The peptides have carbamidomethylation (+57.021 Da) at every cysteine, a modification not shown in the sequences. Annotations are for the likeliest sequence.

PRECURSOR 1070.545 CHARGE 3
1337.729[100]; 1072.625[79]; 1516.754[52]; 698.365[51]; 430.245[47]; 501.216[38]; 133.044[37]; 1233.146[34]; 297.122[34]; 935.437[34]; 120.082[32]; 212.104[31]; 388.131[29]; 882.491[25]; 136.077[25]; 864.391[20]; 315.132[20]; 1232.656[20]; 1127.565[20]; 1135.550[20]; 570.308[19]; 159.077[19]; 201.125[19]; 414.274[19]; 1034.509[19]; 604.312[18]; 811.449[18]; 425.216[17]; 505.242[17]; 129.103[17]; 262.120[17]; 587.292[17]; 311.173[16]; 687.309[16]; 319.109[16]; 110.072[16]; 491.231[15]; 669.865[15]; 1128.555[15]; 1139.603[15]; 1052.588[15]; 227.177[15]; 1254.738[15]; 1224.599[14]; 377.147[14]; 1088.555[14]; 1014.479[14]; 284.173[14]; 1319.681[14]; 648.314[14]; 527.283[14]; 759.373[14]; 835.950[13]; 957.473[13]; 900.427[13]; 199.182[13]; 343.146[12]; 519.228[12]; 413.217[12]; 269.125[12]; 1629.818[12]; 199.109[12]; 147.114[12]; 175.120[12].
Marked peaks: y14 (1337.73), y7 (698.37), b5-H2O (501.22), imm. C(cam) (133.04), imm. F (120.08), b4-H2O (388.13), y9 (882.49), y24²⁺ (1232.66), y5 (570.31), b2 (159.08), y8 (811.45), internal-NPNV (425.22), y1-H2O (129.10), internal-PNV (311.17), b3 (319.11), imm. H (110.07), a5 (491.23), y12 (1139.60), y11 (1052.59), internal-NFD (377.15), y2 (284.17), b9 (957.47), b5 (519.23), y1 (147.11)
Top candidate: SACSILNPNVNFDVNNLPTSGLAIGATNAHK
Posterior probability: 90%
Other contenders: none found
PTMs: only the fixed ones
Molecular formula: C137H221N41O46S
Theoretical neutral mass: 3208.5935 Da
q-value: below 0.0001
Source protein: Protein transport protein sec16 (CAALFM_C503140CA, A0A1D8PNM2)
Protein positions: 907-937
Organism: Candida albicans
Observed mass: 3208.613 Da
Residues the ladder does not order: S1-A2, S4-I5, L6-N7, P8-N9, V10-L17, P18-T19, G21-L22, G25-A26, T27-A29

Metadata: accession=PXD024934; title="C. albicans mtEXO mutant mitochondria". The sample was obtained from Candida albicans. Sample conditions: material: isolated mitochondria; extract: FASP trypsin digest. Proteins were cut into peptides with trypsin. Spectra were recorded on LTQ Orbitrap Elite using HCD fragmentation.